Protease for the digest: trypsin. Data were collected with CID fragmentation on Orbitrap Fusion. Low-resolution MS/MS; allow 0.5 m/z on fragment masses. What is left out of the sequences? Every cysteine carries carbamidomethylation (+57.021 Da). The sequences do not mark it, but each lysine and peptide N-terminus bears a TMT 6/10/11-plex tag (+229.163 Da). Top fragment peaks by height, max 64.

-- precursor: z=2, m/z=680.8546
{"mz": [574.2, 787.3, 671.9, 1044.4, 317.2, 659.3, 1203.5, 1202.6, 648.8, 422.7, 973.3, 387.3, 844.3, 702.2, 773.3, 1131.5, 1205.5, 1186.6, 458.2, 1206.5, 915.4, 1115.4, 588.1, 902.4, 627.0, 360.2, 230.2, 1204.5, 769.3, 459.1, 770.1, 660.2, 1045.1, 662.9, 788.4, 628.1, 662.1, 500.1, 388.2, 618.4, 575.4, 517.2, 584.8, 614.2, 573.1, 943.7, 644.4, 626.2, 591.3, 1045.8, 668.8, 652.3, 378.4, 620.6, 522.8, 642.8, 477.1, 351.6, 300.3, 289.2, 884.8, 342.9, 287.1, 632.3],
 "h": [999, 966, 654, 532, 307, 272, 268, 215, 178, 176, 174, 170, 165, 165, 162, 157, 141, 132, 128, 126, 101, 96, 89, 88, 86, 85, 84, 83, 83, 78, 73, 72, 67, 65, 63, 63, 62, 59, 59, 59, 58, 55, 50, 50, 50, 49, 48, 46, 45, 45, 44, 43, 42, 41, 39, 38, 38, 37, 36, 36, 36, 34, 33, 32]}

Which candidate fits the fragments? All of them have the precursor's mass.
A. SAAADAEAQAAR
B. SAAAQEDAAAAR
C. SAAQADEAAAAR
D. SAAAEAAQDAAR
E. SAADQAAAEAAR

Choose E, SAADQAAAEAAR.

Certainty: 99%
Explained peaks: y5 = 517.2 | y6 = 588.1 | y7 = 659.3 | y8 = 787.3 | y9 = 902.4 | y10 = 973.3 | y11 = 1044.4 | b4 = 574.2 | b5 = 702.2 | b6 = 773.3 | b7 = 844.3 | b8 = 915.4 | b10 = 1115.4 | b11 = 1186.6 | y5-NH3 = 500.1 | y8-H2O = 769.3 | a1 = 289.2 | a2 = 360.2 | y3 or b1 = 317.2 | prec-H2O++ = 671.9 | y7 M+1 = 660.2 | y8 M+1 = 788.4